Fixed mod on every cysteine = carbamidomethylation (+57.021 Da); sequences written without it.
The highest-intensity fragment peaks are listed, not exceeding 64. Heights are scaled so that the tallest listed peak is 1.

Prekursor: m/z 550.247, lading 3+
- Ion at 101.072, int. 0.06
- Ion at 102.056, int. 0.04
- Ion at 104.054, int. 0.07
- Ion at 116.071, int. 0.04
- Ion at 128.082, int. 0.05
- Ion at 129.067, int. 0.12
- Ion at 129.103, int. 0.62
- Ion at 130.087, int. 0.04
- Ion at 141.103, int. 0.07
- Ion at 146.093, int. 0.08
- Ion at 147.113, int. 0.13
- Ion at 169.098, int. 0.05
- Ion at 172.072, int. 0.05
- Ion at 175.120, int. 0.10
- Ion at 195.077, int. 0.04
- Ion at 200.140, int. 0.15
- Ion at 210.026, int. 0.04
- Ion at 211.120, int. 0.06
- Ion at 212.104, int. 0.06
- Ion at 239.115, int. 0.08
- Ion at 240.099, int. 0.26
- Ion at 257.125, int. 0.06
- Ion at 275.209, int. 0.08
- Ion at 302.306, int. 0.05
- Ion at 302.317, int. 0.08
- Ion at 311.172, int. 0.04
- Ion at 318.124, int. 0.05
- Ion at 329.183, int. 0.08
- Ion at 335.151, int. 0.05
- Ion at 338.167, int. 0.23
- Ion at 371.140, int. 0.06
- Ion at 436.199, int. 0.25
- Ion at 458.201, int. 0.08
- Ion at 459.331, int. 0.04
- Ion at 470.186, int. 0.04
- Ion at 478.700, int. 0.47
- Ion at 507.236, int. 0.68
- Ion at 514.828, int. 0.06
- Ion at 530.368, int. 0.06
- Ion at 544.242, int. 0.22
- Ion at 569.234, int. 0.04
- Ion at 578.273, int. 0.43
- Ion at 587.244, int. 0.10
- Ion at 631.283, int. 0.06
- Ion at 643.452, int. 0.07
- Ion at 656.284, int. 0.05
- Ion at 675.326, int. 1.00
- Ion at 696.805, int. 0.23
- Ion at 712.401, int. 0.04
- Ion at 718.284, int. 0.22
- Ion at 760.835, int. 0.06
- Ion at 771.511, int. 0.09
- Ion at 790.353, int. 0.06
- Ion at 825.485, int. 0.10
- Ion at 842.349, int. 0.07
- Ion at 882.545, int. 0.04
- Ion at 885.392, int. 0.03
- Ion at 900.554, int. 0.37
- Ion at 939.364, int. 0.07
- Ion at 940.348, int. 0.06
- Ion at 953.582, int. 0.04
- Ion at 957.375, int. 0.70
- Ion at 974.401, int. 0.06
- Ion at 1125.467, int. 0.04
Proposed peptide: QQMERGEDPAATCR, secure
Mods: only the fixed ones; Formula: C63H105N23O25S2; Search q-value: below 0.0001; Order not shown by the fragments: E4-E7
Peak labels:
* 175.12 = y1 +R
* 335.15 = y2 +C
* 436.20 = y3 +T
* 507.24 = y4 +A
* 578.27 = y5 +A
* 675.33 = y6 +P
* 338.17 = y6^2+
* 790.35 = y7 +D
* 631.28 = y11^2+
* 696.81 = y12^2+ +M
* 760.84 = y13^2+ +Q
* 257.13 = b2 +QQ
* 974.40 = b8
* 318.12 = y2-NH3
* 239.12 = b2-H2O
* 240.10 = b2-NH3
* 371.14 = b3-NH3
* 656.28 = b5-NH3
* 842.35 = b7-NH3
* 957.38 = b8-NH3
* 478.70 = b8-H2O^2+
* 1125.47 = b10-NH3
* 101.07 = a1
* 544.24 = parent-H2O^3+
* 141.10 = int(PA-CO)
* 169.10 = int(PA)
* 458.20 = int(RGED)
* 102.06 = immonium E
* 104.05 = immonium M

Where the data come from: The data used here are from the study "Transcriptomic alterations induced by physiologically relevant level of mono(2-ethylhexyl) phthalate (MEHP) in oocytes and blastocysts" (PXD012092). The material is from Bos taurus. The study tests whether a physiologically relevant residual level of MEHP (20 nM) during in vitro maturation of bovine oocytes alters the oocytes and the blastocysts derived from them. The oocytes were matured with or without MEHP for 22 h, and a feasibility proteomic comparison was made on pools of 200 mature oocytes per group (control and MEHP). Sample conditions: material: in vitro matured oocytes (pool of 200). The digest was prepared with trypsin. Instrument | Q Exactive.